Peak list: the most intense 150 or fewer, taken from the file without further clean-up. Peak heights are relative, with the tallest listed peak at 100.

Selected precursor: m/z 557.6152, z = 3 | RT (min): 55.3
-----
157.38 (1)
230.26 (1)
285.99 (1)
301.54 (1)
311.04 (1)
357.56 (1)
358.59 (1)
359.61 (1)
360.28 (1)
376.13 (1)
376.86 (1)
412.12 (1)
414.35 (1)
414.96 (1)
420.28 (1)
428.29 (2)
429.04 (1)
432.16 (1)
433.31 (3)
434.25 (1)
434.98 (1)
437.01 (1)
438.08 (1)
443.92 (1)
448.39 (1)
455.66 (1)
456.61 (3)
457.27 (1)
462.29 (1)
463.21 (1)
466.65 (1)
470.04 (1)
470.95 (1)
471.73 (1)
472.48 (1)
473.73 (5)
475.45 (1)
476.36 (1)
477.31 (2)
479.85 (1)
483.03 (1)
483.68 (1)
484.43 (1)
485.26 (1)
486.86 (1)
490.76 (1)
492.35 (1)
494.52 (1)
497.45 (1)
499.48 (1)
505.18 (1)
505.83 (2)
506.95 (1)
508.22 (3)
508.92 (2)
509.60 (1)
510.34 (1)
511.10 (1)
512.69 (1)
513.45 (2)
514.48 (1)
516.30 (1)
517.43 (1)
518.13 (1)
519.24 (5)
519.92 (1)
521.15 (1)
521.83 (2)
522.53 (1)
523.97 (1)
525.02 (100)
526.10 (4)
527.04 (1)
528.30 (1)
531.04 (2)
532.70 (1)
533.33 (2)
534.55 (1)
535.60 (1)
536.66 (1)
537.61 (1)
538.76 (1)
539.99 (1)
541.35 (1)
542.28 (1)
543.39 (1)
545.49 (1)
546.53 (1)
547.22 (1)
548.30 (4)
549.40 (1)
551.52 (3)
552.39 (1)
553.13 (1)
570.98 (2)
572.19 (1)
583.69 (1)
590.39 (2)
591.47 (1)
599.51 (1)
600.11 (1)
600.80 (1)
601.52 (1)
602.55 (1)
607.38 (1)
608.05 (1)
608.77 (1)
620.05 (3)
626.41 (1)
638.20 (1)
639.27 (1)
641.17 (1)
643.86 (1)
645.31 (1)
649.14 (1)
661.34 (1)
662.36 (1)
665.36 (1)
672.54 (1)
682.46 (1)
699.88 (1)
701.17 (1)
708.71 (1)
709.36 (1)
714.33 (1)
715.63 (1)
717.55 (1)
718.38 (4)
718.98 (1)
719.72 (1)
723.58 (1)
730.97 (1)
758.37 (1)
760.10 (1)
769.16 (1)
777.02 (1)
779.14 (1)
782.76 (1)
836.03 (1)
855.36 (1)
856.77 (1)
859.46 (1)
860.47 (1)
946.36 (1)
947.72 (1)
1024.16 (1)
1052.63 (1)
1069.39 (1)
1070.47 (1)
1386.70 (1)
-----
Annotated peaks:
  433.31 y2
  434.25 y2 M+1
  456.61 b6-H3PO4²⁺
  513.45 b7-H3PO4²⁺
  525.02 precursor-H3PO4³⁺
  548.30 y3
  549.40 y3 M+1
  570.98 b8-H3PO4²⁺
  620.05 b8²⁺
What it could be:
#1 (tmt)-QYS(ph)QHGLDGK(tmt): 95%
#2 (tmt)-QY(ph)SQHGLDGK(tmt): 5%
PTMs: a TMT 6/10/11-plex tag on the N-terminus, phosphorylation on S3 and a TMT 6/10/11-plex tag on K10; Calculated monoisotopic mass: 1669.8231 Da; Precursor error: +0.4 ppm; Explained intensity: 60%; Organism: Mus musculus; Observed mass: 1669.824 Da; Residues the ladder does not order: Q1-L7, G9-K10

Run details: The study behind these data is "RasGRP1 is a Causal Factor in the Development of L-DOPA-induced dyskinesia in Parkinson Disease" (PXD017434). The sample under study is from Mus musculus. Striatum lysed in RIPA, acetone precipitated, reduced/alkylated, trypsin digested, TMT labelled and pooled; phosphopeptides enriched with Fe-NTA; nanoLC on PepMap C18 (240 min gradient), Orbitrap Fusion SPS-MS3. The proteins had been digested by trypsin. Fragment spectra were generated by CID and measured on Orbitrap Fusion. Fragment masses are of low resolution, good to about 0.5 m/z.